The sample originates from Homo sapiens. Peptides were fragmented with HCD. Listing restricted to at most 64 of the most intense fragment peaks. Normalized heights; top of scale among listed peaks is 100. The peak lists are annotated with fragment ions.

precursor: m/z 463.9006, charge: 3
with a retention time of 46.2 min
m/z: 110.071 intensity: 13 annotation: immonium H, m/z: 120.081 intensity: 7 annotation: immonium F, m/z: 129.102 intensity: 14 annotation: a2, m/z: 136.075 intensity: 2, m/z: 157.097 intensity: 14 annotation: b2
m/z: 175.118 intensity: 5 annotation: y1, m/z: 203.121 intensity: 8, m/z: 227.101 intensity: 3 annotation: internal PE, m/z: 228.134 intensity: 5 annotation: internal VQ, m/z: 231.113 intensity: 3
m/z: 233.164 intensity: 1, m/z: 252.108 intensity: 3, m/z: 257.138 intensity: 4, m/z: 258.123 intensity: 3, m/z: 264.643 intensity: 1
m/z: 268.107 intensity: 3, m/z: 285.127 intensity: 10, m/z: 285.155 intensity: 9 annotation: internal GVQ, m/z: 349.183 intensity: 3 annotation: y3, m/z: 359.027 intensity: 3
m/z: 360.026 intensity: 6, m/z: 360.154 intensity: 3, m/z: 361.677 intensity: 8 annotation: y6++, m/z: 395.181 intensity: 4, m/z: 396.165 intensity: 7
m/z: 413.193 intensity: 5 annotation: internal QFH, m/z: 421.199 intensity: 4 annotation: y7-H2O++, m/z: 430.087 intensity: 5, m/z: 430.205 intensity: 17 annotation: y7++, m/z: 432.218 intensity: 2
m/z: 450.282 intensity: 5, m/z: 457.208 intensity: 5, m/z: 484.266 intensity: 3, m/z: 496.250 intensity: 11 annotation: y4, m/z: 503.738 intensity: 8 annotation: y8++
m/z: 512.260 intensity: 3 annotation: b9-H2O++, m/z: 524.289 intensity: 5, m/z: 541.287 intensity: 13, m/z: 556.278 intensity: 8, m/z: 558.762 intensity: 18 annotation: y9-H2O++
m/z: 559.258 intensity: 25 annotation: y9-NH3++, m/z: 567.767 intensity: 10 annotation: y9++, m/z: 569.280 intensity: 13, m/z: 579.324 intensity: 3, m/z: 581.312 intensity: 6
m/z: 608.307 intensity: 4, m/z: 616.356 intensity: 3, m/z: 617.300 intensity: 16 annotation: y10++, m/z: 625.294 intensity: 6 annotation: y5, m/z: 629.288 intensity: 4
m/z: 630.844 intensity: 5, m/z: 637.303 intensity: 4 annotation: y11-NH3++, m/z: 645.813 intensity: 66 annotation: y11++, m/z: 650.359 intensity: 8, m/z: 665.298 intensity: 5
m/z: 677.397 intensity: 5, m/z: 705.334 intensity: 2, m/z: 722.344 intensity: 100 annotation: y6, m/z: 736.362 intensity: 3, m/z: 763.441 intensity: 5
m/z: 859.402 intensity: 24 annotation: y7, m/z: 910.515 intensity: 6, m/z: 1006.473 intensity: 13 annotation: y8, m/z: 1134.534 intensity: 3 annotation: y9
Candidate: VGVQFHPEFSSR (99%)
Error: -2.7 ppm | Intensity explained: 70% | From protein: CTP synthase 2 (CTPS2, Q9NRF8) | Location: 521-532 | Precursor neutral mass: 1388.680 Da